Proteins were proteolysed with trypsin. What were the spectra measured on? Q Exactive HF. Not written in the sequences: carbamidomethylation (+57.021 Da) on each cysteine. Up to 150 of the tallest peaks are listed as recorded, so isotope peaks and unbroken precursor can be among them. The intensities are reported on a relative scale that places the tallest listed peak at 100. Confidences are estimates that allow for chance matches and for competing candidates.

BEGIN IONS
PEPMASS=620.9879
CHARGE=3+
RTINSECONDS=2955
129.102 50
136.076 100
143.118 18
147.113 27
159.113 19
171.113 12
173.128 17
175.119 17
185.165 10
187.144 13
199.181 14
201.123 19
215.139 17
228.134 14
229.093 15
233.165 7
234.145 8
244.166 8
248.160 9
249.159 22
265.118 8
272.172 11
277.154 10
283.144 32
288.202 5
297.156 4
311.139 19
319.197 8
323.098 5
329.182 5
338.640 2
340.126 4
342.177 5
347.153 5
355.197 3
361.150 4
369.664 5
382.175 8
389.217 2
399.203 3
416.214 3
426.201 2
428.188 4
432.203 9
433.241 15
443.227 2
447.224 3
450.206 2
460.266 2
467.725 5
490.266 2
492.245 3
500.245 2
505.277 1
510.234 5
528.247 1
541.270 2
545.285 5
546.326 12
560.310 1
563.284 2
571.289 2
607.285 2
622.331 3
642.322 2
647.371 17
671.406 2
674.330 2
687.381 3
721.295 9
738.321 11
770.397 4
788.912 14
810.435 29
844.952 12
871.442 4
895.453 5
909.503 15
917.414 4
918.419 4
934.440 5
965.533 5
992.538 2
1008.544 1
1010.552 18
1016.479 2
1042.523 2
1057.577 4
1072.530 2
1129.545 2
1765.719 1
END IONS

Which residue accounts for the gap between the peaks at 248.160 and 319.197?
Measured gap 71.037 versus residue mass 71.037: a match to alanine (A).

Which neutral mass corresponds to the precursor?
1859.942 Da, calculated as (m/z − 1.00728) × 3.

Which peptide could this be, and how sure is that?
{"YFAQNNITVYTINATK": "99%"}

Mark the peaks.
{"147.113": "y1", "248.160": "y2", "319.197": "y3", "433.241": "y4", "546.326": "y5", "647.371": "y6", "810.435": "y7", "909.503": "y8", "1010.552": "y9", "311.139": "b2", "382.175": "b3", "510.234": "b4", "738.321": "b6", "129.102": "y1-H2O", "416.214": "y4-NH3", "992.538": "y9-H2O", "721.295": "b6-NH3", "934.440": "b8-H2O", "283.144": "a2", "173.128": "TV-CO internal", "187.144": "IT-CO internal", "201.123": "TV internal", "215.139": "IT internal", "228.134": "NI internal", "229.093": "NN internal", "265.118": "YT internal", "329.182": "NIT internal", "342.177": "NNI internal", "428.188": "AQNN internal", "443.227": "NNIT internal", "492.245": "YTIN internal", "136.076": "immonium Y"}

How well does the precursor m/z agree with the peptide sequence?
The expected m/z is 620.9879, making the error +0.1 ppm.